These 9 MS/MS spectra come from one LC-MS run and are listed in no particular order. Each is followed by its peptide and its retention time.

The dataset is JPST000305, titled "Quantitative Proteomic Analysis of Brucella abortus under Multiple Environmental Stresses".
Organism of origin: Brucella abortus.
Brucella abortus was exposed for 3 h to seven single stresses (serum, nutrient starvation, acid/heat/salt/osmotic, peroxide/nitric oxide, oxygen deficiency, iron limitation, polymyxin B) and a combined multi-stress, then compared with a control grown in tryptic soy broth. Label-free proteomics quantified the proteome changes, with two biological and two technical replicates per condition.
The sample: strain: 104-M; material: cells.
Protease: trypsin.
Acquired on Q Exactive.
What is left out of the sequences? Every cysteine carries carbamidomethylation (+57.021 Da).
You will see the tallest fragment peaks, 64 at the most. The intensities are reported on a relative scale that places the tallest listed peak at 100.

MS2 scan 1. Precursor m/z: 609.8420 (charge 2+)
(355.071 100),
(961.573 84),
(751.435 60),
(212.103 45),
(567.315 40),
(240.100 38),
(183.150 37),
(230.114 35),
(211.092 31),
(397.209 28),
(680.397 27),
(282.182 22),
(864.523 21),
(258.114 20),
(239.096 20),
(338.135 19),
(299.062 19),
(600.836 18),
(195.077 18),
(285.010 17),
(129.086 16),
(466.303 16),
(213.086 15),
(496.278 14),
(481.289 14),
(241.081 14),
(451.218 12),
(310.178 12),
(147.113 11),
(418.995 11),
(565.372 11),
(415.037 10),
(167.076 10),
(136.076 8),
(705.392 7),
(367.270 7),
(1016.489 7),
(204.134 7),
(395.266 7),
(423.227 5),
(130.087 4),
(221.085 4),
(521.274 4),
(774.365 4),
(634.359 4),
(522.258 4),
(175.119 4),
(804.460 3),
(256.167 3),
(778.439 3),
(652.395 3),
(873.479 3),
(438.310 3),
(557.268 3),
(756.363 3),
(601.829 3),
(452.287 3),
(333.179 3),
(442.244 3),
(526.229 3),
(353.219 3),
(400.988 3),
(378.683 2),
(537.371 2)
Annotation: 147.113: y1 | 310.178: y2 | 397.209: y3 | 496.278: y4 | 567.315: y5 | 680.397: y6 | 751.435: y7 | 864.523: y8 | 961.573: y9 | 481.289: y9++ | 130.087: y1-NH3 | 240.100: b2-H2O | 241.081: b2-NH3 | 338.135: b3-NH3 | 451.218: b4-NH3 | 521.274: b5-H2O | 522.258: b5-NH3 | 634.359: b6-H2O | 705.392: b7-H2O | 804.460: b8-H2O | 230.114: a2 | 600.836: precursor-H2O++ | 256.167: internal-AIA | 282.182: internal-PLA | 395.266: internal-PLAI | 466.303: internal-PLAIA | 565.372: internal-PLAIAV | 136.076: imm. Y
ID: QEPLAIAVSYK
Match probability: 99%
tR = 49.1 min

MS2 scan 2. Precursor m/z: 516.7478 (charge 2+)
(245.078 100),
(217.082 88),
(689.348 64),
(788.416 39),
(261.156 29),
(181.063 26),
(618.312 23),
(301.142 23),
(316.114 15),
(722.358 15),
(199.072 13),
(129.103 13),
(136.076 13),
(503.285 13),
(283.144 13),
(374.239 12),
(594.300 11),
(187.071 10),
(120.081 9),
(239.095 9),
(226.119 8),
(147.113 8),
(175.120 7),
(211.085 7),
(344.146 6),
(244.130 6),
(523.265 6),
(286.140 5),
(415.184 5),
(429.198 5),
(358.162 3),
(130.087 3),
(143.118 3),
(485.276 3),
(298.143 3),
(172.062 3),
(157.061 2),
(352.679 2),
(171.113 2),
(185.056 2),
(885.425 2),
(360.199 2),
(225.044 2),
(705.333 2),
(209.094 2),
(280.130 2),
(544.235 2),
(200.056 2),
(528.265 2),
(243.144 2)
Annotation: 147.113: y1 | 261.156: y2 | 374.239: y3 | 503.285: y4 | 618.312: y5 | 689.348: y6 | 788.416: y7 | 245.078: b2 | 344.146: b3 | 415.184: b4 | 129.103: y1-H2O | 130.087: y1-NH3 | 243.144: y2-H2O | 244.130: y2-NH3 | 485.276: y4-H2O | 301.142: y5-NH3++ | 217.082: a2 | 143.118: internal-VA-CO | 171.113: internal-VA | 187.071: internal-AD | 286.140: internal-VAD | 316.114: internal-ADE | 358.162: internal-DEL | 429.198: internal-ADEL
ID: DEVADELNK
Match probability: 99%
tR = 27.4 min

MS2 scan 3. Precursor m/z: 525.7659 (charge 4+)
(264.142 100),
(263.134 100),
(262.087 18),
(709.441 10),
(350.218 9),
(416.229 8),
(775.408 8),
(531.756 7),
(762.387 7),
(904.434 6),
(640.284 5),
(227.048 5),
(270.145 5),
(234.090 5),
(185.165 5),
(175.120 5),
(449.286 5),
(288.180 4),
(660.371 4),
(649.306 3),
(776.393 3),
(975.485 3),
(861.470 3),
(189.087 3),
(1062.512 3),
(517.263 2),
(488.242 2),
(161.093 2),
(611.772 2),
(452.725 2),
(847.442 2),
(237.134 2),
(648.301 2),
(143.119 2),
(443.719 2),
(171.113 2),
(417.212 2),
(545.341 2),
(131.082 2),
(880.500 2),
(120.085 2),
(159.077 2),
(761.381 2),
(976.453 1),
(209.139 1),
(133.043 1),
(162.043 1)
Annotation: 175.120: y1 | 545.341: y4 | 660.371: y5 | 775.408: y6 | 904.434: y7 | 452.725: y7++ | 975.485: y8 | 488.242: y8++ | 1062.512: y9 | 531.756: y9++ | 611.772: y10++ | 640.284: y11++ | 350.218: b3 | 449.286: b4 | 443.719: y7-H2O++ | 185.165: a2 | 133.043: imm. C(cam)
ID: IVHVIGTTGCSAEDDEKIR
Match probability: 99%
tR = 33.0 min

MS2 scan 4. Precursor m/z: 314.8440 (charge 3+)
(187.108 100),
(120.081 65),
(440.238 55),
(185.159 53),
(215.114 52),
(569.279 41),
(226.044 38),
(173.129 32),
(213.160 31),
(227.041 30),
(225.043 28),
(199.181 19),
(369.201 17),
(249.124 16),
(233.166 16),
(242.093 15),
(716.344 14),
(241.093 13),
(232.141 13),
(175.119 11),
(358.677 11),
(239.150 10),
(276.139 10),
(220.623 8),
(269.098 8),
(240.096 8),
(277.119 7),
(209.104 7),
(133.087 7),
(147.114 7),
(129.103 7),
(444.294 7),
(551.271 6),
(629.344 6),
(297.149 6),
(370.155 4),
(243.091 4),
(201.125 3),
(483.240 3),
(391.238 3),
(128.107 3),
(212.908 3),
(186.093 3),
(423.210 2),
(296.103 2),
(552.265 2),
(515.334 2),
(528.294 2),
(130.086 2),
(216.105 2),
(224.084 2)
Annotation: 175.119: y1 | 232.141: y2 | 369.201: y3 | 440.238: y4 | 220.623: y4++ | 569.279: y5 | 716.344: y6 | 358.677: y6++ | 215.114: y2-NH3 | 423.210: y4-NH3 | 551.271: y5-H2O | 276.139: y5-H2O++ | 199.181: a2 | 120.081: imm. F
ID: LLFEAHGR
Match probability: 99%
tR = 31.6 min

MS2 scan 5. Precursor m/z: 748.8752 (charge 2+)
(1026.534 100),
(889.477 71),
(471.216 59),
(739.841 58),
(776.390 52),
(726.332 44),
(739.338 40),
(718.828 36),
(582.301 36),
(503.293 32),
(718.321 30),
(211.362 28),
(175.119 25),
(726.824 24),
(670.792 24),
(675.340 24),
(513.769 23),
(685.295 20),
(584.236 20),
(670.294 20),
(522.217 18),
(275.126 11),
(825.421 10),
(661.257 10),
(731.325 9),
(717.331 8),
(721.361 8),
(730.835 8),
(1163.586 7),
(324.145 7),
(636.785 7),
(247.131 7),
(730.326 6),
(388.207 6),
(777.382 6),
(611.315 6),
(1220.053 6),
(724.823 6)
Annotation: 175.119: y1 | 503.293: y4 | 675.340: y6 | 776.390: y7 | 889.477: y8 | 1026.534: y9 | 513.769: y9++ | 1163.586: y10 | 582.301: y10++ | 471.216: b3 | 721.361: b5 | 247.131: internal-HH-CO | 275.126: internal-HH | 324.145: internal-WH | 388.207: internal-HHL
ID: FWHHLTGDSQLR
Match probability: 99%
tR = 34.8 min

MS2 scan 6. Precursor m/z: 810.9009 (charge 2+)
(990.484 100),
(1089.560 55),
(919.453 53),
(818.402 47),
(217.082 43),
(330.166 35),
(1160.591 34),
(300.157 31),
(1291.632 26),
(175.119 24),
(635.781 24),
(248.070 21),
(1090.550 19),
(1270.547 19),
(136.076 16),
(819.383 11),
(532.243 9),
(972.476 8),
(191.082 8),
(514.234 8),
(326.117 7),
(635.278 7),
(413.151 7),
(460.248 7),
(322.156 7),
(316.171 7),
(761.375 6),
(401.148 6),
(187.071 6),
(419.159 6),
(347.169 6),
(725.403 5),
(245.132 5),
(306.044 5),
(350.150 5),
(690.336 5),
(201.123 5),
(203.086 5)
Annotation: 175.119: y1 | 347.169: y3 | 460.248: y4 | 690.336: y6 | 761.375: y7 | 818.402: y8 | 919.453: y9 | 990.484: y10 | 1089.560: y11 | 1160.591: y12 | 1291.632: y13 | 217.082: b2 | 330.166: b3 | 532.243: b5 | 972.476: y10-H2O | 514.234: b5-H2O | 203.086: internal-MA | 245.132: internal-IM | 300.157: internal-EIG | 316.171: internal-IMA
ID: SEIMAVATGATEIGDR
Match probability: 99%
tR = 52.3 min

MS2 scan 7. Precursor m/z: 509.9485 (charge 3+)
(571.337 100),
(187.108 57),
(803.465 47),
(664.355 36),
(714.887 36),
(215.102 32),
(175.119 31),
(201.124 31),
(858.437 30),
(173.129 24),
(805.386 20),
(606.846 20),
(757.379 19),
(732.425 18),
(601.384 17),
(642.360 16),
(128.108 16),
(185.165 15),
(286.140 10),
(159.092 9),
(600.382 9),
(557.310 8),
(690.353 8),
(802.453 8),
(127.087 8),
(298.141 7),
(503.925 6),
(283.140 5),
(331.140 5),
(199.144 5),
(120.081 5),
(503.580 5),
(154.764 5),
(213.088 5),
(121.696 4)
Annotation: 175.119: y1 | 571.337: y4 | 557.310: y9++ | 606.846: y10++ | 664.355: y11++ | 714.887: y12++ | 201.124: b2 | 298.141: b3-H2O | 173.129: a2 | 187.108: internal-VS | 213.088: internal-DP | 215.102: internal-DV | 159.092: imm. W
ID: VTDVSALRDPWLR
Match probability: 99%
tR = 52.5 min

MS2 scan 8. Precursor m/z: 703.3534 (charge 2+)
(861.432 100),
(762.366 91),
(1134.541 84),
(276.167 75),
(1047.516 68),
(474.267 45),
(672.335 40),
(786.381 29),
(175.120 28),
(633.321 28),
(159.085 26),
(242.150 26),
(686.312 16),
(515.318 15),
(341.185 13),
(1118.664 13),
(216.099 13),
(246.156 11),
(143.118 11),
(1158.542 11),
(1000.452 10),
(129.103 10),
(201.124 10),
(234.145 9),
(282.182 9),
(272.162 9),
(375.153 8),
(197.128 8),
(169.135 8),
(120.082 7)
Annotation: 175.120: y1 | 276.167: y2 | 633.321: y5 | 762.366: y6 | 861.432: y7 | 1047.516: y8 | 1134.541: y9 | 272.162: b3 | 341.185: b4-H2O | 201.124: internal-LS
ID: TGLSWVELEDTR
Match probability: 99%
tR = 59.0 min

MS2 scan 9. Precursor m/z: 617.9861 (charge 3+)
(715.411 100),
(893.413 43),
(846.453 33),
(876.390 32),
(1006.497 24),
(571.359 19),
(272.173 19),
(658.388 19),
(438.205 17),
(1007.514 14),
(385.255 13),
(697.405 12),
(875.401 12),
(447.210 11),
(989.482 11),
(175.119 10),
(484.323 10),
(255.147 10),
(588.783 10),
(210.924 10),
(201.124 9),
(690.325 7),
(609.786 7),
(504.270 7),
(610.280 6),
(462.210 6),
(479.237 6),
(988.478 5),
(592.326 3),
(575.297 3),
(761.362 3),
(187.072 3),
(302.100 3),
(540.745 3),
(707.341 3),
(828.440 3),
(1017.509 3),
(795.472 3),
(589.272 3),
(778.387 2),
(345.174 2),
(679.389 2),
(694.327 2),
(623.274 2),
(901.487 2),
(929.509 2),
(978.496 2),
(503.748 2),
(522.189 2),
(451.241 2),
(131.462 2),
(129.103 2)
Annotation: 175.119: y1 | 272.173: y2 | 385.255: y3 | 484.323: y4 | 571.359: y5 | 658.388: y6 | 715.411: y7 | 846.453: y8 | 479.237: b5 | 592.326: b6 | 707.341: b7 | 778.387: b8 | 893.413: b9 | 447.210: b9++ | 1006.497: b10 | 503.748: b10++ | 255.147: y2-NH3 | 697.405: y7-H2O | 828.440: y8-H2O | 462.210: b5-NH3 | 575.297: b6-NH3 | 690.325: b7-NH3 | 345.174: b7-H2O++ | 761.362: b8-NH3 | 875.401: b9-H2O | 876.390: b9-NH3 | 438.205: b9-H2O++ | 988.478: b10-H2O | 989.482: b10-NH3 | 588.783: b12-H2O++ | 589.272: b12-NH3++ | 451.241: a5 | 978.496: a10 | 187.072: internal-DA | 302.100: internal-DAD
ID: QAAHAIDADLMGSSVLPR
Match probability: 99%
tR = 51.7 min